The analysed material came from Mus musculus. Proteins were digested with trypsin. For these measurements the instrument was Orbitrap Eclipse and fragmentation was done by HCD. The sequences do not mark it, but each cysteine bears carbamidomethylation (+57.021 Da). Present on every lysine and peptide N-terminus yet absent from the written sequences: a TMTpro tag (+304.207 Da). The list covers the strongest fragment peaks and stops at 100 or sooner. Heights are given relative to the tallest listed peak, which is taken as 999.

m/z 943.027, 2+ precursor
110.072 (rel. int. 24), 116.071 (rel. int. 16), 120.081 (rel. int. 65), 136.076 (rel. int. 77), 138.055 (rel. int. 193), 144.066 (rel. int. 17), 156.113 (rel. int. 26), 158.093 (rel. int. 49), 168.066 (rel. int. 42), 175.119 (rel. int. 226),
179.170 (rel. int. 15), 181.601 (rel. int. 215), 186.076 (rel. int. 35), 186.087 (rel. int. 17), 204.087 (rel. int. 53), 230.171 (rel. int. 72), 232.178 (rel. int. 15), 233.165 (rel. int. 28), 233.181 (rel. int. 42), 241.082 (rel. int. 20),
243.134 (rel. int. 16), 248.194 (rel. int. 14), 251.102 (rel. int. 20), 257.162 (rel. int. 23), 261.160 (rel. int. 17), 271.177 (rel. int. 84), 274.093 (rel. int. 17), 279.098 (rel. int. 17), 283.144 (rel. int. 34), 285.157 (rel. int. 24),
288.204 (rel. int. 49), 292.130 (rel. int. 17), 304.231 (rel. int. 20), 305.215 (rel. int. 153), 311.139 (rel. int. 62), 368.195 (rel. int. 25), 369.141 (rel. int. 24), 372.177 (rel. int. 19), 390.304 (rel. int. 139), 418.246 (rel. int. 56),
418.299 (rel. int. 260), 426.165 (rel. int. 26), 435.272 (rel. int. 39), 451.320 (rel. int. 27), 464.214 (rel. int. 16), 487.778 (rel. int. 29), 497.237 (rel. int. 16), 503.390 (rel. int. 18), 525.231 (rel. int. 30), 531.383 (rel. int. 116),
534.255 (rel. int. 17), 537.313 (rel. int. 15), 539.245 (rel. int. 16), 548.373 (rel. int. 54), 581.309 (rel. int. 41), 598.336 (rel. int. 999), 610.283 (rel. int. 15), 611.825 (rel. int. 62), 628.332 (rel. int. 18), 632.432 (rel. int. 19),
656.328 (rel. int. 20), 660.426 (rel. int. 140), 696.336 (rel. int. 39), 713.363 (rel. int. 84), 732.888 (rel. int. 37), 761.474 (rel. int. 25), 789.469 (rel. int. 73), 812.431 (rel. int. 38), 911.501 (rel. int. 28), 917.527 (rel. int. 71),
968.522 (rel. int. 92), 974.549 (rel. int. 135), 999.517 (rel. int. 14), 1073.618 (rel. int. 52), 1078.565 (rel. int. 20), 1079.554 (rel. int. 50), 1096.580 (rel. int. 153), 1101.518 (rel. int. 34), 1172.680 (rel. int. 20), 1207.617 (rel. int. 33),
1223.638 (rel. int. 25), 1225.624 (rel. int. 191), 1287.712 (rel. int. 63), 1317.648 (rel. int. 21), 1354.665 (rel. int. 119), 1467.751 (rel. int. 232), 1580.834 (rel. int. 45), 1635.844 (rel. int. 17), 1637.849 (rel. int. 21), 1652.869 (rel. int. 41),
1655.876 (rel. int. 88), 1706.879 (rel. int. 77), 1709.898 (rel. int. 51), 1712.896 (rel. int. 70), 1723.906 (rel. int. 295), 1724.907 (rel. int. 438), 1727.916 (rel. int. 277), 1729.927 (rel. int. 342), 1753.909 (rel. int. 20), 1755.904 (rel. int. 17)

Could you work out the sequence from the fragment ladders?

For precursor m/z 943.027 and charge 2+: neutral mass 1884.039 Da.

y series (read from the C-terminus; start 19.018, water plus a proton):
y1 175.119: +156.101 = R
y2 288.204: +113.085 = L/I
y3 435.272: +147.068 = F
y4 598.336: +163.064 = Y
y5 713.363: +115.027 = D
y6 812.431: +99.068 = V
y7 911.501: +99.070 = V
y8 968.522: +57.021 = G
y9 1096.580: +128.058 = Q
y10 1225.624: +129.044 = E
y11 1354.665: +129.041 = E
y12 1467.751: +113.086 = L/I
From the final y ion to the full peptide (MH+): 417.30 = L/I with the terminal +304.21

b series (read from the N-terminus; start 1.007, a proton):
b1 418.299: +417.292 = L/I with the terminal +304.21
b2 531.383: +113.084 = L/I
b3 660.426: +129.043 = E
b4 789.469: +129.043 = E
b5 917.527: +128.058 = Q
b6 974.549: +57.022 = G
b7 1073.618: +99.069 = V
b8 1172.680: +99.062 = V
b9 1287.712: +115.032 = D

The sequence assigned to this spectrum is LLEEQGVVDYFLR, and its computed mass is 1884.032 Da. Note that the steps do not separate L from I.

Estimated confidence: 99%
Peak annotations: y4 = 598.336 | b1 = 418.299 | y12 = 1467.751 | y1 = 175.119 | y10 = 1225.624 | y9 = 1096.580 | whole tag = 305.215 | b3 = 660.426 | a1 = 390.304 | b6 = 974.549 | y11 = 1354.665 | b2 = 531.383 | y8 = 968.522 | y5 = 713.363 | y2-17 = 271.177 | immonium Y = 136.076 | b4 = 789.469 | b5 = 917.527 | immonium F = 120.081 | b9 = 1287.712 | YF internal = 311.139 | y3-17 = 418.246 | b7 = 1073.618 | y9-17 = 1079.554 | y2 = 288.204 | y1-17 = 158.093 | y4-17 = 581.309 | y3 = 435.272 | y5-17 = 696.336 | y6 = 812.431 | YF-28 internal = 283.144 | y10-18 = 1207.617 | VDYF internal = 525.231 | y7 = 911.501 | FL-28 internal = 233.165 | DYF internal = 426.165 | a4 = 761.474 | QGV internal = 285.157 | y9-18 = 1078.565 | b8 = 1172.680 | DY-28 internal = 251.102 | LEE internal = 372.177 | a3 = 632.432 | a2 = 503.390 | QG internal = 186.087 | DY internal = 279.098 | FL internal = 261.160 | LE internal = 243.134